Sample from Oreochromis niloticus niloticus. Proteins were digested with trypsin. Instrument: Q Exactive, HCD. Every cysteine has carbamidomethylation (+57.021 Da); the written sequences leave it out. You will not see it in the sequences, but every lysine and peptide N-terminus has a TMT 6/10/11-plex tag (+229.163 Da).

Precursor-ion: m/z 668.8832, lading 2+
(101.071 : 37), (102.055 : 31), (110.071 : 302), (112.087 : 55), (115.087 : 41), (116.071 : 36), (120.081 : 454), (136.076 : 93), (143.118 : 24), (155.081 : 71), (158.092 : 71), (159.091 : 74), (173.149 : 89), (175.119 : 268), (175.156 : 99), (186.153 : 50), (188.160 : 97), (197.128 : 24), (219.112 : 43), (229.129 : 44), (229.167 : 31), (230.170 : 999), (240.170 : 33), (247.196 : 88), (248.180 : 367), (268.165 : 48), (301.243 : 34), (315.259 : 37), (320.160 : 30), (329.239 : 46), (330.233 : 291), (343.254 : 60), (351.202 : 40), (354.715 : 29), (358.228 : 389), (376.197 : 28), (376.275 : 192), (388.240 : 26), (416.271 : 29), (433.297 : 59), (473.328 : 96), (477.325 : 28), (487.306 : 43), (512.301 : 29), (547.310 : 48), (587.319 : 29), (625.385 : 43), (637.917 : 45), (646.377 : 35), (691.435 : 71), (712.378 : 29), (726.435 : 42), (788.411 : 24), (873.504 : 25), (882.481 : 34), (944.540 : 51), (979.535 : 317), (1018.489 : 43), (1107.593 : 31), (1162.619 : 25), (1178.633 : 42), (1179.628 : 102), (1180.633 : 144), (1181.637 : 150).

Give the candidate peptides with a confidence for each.
QPGITFAFAR - 99%

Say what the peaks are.
101.071  imm. Q
112.087  imm. R-NH3
120.081  imm. F
158.092  y1-NH3
175.119  y1
229.129  y2-NH3
230.170  tag ion
268.165  internal PGI
320.160  internal TFA
330.233  a1
358.228  b1
376.197  y3-NH3
512.301  b3
587.319  internal PGITFA
625.385  b4
712.378  y6
726.435  b5
873.504  b6
882.481  y8
944.540  b7
979.535  y9

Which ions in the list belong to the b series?
b1, b3, b4, b5, b6 and b7.

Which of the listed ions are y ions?
y1, y6, y8 and y9.